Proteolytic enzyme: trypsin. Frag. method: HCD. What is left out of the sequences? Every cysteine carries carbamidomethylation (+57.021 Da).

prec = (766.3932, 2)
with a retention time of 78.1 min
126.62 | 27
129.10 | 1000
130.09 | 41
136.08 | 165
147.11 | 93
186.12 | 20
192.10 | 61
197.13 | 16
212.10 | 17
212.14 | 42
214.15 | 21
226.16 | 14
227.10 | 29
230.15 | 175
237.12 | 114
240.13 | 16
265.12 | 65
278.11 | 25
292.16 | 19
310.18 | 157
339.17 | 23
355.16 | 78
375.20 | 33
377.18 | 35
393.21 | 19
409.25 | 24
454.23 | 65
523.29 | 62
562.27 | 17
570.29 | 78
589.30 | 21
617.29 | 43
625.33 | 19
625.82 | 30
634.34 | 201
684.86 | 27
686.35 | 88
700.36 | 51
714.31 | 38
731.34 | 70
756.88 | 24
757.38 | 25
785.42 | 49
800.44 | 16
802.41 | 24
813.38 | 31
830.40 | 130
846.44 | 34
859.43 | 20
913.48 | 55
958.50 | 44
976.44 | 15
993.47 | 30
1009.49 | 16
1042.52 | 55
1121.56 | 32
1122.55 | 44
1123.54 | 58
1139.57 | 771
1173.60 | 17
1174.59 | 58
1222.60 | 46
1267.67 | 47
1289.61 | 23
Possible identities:
  YTKPEQVYNVYK | 0.99
Modifications: none; Chemical formula: C72H106N16O21; Calculated mass: 1530.7718 Da; Explained intensity: 85%; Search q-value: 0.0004; Observed mass: 1530.772 Da; Termini: one end was not made by the enzyme
Fragment matches:
ion	m/z
y(1)	147.11
y(2)	310.18
y(3)	409.25
y(4)	523.29
y(5)	686.35
y(6)	785.42
y(7)	913.48
y(8)	1042.52
y(9)	1139.57
y(9) 2+	570.29
y(10)	1267.67
y(10) 2+	634.34
y(11) 2+	684.86
b(2)	265.12
b(3)	393.21
b(7)	846.44
b(8)	1009.49
b(9)	1123.54
b(9) 2+	562.27
b(10)	1222.60
y(1)-H2O	129.10
y(1)-NH3	130.09
y(2)-H2O	292.16
y(9)-H2O	1121.56
y(9)-NH3	1122.55
y(10)-H2O 2+	625.33
y(10)-NH3 2+	625.82
b(3)-H2O	375.20
a(2)	237.12
parent-H2O 2+	757.38
int TK-H2O	212.14
int KP	226.16
int PE	227.10
int TK	230.15
int YN	278.11
int PEQ	355.16
int VYN	377.18
int PEQV	454.23
int PEQVY	617.29
int PEQVYN	731.34
Imm-Y	136.08